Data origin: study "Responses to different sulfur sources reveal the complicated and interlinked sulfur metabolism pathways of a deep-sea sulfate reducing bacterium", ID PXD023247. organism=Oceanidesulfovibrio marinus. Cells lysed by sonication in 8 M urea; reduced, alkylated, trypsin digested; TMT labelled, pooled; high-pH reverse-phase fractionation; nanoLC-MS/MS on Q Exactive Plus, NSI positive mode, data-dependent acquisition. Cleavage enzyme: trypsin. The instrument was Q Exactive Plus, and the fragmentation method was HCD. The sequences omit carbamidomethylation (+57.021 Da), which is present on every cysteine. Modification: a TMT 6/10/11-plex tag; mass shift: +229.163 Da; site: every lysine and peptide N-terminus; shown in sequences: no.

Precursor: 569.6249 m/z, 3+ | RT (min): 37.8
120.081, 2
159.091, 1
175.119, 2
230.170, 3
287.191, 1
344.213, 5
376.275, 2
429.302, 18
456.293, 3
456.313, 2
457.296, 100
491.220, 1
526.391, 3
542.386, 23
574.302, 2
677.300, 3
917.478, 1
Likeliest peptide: DQTITEIWNSDR
Probability correct: 90%
Elemental formula: C70[13C]4H116N19[15N]O26
Error: +3.2 ppm
Matched intensity: 8%
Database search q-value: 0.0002
Observed mass: 1705.853 Da
Fragment ions:
175.119  y1
491.220  y4
677.300  y5
574.302  b3
917.478  b6
159.091  W immonium
230.170  tag ion